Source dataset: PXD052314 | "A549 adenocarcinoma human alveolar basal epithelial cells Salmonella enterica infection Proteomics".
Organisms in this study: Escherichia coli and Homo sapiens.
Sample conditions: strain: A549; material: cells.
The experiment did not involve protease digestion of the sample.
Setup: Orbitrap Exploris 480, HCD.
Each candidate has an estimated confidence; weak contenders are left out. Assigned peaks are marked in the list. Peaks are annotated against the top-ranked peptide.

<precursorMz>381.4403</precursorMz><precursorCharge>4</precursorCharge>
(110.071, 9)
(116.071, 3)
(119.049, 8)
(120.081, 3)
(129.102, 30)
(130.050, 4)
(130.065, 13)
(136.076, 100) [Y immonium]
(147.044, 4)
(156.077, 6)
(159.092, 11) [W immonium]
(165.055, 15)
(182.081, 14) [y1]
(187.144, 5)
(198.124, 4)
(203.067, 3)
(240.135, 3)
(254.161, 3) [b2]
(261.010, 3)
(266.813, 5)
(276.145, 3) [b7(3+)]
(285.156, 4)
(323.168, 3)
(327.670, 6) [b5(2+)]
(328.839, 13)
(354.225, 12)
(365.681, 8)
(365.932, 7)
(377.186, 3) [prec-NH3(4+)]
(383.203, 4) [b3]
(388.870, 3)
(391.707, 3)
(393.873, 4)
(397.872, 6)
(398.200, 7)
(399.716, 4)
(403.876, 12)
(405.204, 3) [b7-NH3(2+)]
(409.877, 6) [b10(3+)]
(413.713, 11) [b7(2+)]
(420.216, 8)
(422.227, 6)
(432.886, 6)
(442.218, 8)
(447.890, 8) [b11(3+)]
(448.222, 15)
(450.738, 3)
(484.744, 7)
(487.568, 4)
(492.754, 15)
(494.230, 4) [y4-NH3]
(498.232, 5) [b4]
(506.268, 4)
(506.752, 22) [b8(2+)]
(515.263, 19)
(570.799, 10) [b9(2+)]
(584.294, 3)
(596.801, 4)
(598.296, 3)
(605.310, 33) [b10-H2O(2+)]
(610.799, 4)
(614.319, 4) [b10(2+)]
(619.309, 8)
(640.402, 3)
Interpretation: PREDRATWKSNY
Estimated confidence: 99%
PTMs: none; Theoretical neutral mass: 1521.7324 Da; Backbone bonds with an ion: 9 of 11; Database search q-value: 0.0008; Residues the ladder does not order: P1-R2, A6-T7